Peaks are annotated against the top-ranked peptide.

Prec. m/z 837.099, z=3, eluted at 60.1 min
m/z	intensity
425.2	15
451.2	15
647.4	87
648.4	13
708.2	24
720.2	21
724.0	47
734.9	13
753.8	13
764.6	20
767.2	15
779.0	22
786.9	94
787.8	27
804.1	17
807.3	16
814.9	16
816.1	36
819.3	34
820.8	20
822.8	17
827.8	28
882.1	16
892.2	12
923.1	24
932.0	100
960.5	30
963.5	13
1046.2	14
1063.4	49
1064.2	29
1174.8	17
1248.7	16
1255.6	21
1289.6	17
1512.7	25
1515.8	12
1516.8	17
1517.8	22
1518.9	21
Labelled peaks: 451.2 [y1], 647.4 [y3], 648.4 [y3 isotope], 724.0 [y11++], 816.1 [y13-H2O++], 923.1 [b15-H2O++], 932.0 [b15++], 960.5 [b6], 963.5 [y6], 1046.2 [y17++], 1063.4 [b7], 1064.2 [b7 isotope], 1289.6 [b9]
Leading candidate: [TMTpro]-NQQEGVCPEGSIDNSPVK[TMTpro]
Match probability: 99%
Theoretical neutral mass: 2508.2775 Da | Share of listed intensity explained: 44% | Cleavages seen: 7 of 17 | Protein: Serotransferrin (Tf, Q921I1) | Protein positions: 344-361 | Organism: Mus musculus | Neutral mass: 2508.275 Da | Residues the ladder does not order: Q2-V6, P8-E9, G10-I12, D13-S15, P16-V17

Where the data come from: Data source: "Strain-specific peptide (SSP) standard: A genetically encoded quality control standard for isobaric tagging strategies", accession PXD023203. Organism of origin: Mus musculus. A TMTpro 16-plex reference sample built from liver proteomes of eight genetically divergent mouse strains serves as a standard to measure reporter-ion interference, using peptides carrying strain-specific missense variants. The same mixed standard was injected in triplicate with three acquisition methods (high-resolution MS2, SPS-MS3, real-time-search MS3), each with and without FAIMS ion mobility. Recorded for this sample: material: liver; mixed channels: liver from 8 mouse strains (129S1/SvImJ, A/J, C57BL/6J, CAST/EiJ, NOD/ShiLtJ, NZO/HlLtJ, PWK/PhJ, WSB/EiJ). The digest was prepared with trypsin. Precursors were fragmented using CID; instrument: Orbitrap Eclipse. Fragments were measured at unit resolution, so match them within 0.5 m/z.